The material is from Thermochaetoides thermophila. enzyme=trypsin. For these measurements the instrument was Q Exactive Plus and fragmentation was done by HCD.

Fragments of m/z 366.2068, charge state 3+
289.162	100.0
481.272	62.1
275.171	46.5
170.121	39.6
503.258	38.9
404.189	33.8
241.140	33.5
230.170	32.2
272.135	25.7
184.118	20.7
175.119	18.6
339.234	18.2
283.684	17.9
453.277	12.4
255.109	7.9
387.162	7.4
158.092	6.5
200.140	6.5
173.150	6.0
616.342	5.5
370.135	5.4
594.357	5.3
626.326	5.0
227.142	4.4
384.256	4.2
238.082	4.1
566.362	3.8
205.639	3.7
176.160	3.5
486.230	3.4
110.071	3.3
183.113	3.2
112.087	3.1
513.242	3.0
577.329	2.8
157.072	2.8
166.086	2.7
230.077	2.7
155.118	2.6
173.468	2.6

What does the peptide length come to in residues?
The peptide has 7 residues.

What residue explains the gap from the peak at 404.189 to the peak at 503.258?
The separation is 99.069, consistent with valine (V) at residue mass 99.068.

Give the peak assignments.
y1 +R (175.119) | y2 +N (289.162) | y3 +D (404.189) | y4 +V (503.258) | y5 +I (616.342) | b1 2+ +(tmt)-H (184.118) | b2 +N (481.272) | b2 2+ (241.140) | b3 +I (594.357) | y1-NH3 (158.092) | y2-NH3 (272.135) | y3-NH3 (387.162) | y4-NH3 (486.230) | b3-NH3 (577.329) | a1 (339.234) | a2 (453.277) | a3 (566.362) | internal-DN (230.077) | imm(H) (110.071) | imm(R-NH3) (112.087) | tag ion (230.170)

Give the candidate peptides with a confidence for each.
  (tmt)-HNIVDNR, probability 99%

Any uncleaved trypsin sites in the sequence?
Zero missed sites.

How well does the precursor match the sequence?
Using the theoretical m/z of 366.2069, one obtains an error of -0.2 ppm.

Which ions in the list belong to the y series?
y1, y2, y3, y4 and y5.

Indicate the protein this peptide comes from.
Septin-like protein (CTHT_0032480, G0S572, Chaetomium thermophilum), residues 310 to 316.